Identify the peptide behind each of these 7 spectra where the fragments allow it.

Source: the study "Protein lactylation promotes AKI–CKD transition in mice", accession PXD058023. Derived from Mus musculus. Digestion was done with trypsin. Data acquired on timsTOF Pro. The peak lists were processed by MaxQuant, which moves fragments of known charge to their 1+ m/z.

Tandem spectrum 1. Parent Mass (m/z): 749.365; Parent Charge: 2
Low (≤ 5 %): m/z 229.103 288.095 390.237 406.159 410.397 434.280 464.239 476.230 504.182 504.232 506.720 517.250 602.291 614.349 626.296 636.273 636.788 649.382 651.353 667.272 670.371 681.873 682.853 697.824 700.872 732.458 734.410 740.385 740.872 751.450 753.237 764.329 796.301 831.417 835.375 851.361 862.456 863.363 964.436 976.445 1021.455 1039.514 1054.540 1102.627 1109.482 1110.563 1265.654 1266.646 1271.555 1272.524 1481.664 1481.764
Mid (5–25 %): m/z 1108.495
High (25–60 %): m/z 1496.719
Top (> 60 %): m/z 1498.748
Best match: LIYSGK(+72.02)QMNDEK (0.40)
Fragment matches: 390.237 b_3, 636.273 y_5, 734.410 b_6, 764.329 y_6, 862.456 b_7, 964.436 y_7, 1021.455 y_8, 1108.495 y_9, 1271.555 y_10

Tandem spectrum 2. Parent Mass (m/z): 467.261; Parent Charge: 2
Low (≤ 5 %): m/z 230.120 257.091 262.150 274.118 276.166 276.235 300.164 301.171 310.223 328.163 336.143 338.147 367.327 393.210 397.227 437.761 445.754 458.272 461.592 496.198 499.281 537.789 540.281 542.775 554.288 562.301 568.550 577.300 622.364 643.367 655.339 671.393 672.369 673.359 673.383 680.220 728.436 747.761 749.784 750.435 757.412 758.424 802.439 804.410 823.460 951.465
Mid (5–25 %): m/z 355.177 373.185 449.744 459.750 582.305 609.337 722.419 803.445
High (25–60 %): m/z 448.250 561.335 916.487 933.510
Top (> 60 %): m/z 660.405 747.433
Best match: WSVLK(+58.01)SR (0.75)
Fragment matches: 262.150 y_2, 274.118 b_2, 355.177 b_3-H2O, 373.185 b_3, 448.250 y_3, 561.335 y_4, 655.339 b_5-NH3, 660.405 y_5, 672.369 b_5, 747.433 y_6, 933.510 p

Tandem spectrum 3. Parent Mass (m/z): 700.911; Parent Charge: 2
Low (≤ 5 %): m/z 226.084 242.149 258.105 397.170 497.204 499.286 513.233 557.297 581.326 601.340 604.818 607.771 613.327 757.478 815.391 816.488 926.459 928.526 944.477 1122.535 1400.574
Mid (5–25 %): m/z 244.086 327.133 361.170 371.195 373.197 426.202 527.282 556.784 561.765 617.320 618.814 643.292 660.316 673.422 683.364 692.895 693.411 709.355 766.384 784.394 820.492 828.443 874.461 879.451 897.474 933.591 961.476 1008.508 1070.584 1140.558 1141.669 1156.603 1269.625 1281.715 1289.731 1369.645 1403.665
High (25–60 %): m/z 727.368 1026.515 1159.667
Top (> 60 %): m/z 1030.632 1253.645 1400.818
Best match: IQEPLFK(+86.04)QIAK (0.85)
Matched intensity: 34%
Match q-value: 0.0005
Protein match: Serine/threonine-protein phosphatase 2A 56 kDa regulatory subunit epsilon isoform (Ppp2r5e, Q61151)
Order not fixed by the main ion series: I1-Q2, P4-L5, K7-Q8, I9-K11
Fragment matches: 242.149 b_2, 371.195 b_3, 527.282 b_8-NH3 2+, 581.326 b_5, 673.422 y_5, 820.492 y_6, 1030.632 y_8, 1070.584 b_8, 1159.667 y_9, 1400.818 p

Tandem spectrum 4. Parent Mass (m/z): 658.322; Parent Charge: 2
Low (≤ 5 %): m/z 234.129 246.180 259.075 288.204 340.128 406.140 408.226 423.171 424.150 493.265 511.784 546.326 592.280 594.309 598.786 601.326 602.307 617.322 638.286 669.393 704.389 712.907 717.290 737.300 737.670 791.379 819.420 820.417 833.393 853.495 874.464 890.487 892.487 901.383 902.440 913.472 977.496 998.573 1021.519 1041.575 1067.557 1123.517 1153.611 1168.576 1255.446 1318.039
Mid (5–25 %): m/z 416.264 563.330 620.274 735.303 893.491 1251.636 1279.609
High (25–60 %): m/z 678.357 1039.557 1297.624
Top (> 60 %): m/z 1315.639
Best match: EM(+15.99)FK(+86.04)DFQLR (0.90)
Matched intensity: 64%
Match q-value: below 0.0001
Protein match: Disabled homolog 2 (Dab2, P98078)
Order not fixed by the main ion series: E1-M2, L8-R9
Fragment matches: 259.075 b_2-H2O, 288.204 y_2, 406.140 b_3-H2O, 416.264 y_3, 424.150 b_3, 563.330 y_4, 620.274 b_4-H2O, 638.286 b_4, 678.357 y_5, 735.303 b_5-H2O, 892.487 y_6, 1039.557 y_7, 1123.517 b_8-H2O, 1168.576 y_8-H2O, 1315.639 p

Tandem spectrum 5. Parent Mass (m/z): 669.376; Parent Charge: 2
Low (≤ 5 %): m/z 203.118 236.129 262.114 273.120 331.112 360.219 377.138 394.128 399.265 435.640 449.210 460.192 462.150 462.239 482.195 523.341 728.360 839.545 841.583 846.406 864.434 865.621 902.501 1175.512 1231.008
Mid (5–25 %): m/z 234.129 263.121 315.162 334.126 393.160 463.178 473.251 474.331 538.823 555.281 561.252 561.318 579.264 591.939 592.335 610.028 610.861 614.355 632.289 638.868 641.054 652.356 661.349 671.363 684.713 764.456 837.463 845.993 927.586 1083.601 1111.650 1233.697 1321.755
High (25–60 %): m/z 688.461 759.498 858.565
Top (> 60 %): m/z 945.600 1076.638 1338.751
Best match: NFMSVAK(+86.04)TILK (0.90)
Matched intensity: 49%
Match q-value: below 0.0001
Order not fixed by the main ion series: N1-F2, T8-K11
Fragment matches: 393.160 b_3, 474.331 y_4, 538.823 y_9 2+, 561.252 b_5-H2O, 579.264 b_5, 632.289 b_6-H2O, 688.461 y_5, 759.498 y_6, 858.565 y_7, 864.434 b_7, 927.586 y_8-H2O, 945.600 y_8, 1076.638 y_9

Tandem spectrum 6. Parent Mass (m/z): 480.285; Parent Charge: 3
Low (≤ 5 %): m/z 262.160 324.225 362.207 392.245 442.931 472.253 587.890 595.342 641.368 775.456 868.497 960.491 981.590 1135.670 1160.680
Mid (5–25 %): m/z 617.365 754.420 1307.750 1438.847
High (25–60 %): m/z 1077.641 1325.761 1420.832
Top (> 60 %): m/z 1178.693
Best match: IFTPLLHK(+72.02)IER (0.90)
Matched intensity: 82%
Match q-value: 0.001
Protein match: Glucose-6-phosphate 1-dehydrogenase 2 (G6pd2, P97324)
Order not fixed by the main ion series: P4-L6, K8-I9, E10-R11
Fragment matches: 324.225 internal PLL, 362.207 b_3, 617.365 y_4, 754.420 y_5, 1077.641 y_8, 1135.670 b_9, 1160.680 y_9-H2O, 1178.693 y_9, 1307.750 y_10-H2O, 1325.761 y_10, 1438.847 p

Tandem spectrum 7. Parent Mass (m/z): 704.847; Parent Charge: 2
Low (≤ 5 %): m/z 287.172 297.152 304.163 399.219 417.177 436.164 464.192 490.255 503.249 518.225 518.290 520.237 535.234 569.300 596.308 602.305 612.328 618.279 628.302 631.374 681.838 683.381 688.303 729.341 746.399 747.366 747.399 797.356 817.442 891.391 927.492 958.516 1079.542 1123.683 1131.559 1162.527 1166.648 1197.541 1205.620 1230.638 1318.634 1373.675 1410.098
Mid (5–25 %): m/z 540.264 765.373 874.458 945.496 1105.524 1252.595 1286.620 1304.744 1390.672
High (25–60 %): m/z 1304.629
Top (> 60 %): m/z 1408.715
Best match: GVFC(+57.02)AGADLK(+86.04)ER (0.90)
Matched intensity: 26%
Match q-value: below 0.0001
Protein match: Enoyl-CoA hydratase domain-containing protein 2, mitochondrial (Echdc2, Q3TLP5)
Order not fixed by the main ion series: G1-V2, E11-R12
Fragment matches: 304.163 b_3, 436.164 internal FC(+57.02)AG, 464.192 b_4, 518.290 y_3, 535.234 b_5, 618.279 y_10-NH3 2+, 631.374 y_4, 746.399 y_5, 817.442 y_6, 874.458 y_7, 891.391 b_9, 927.492 y_8-H2O, 945.496 y_8, 1105.524 b_10, 1252.595 y_10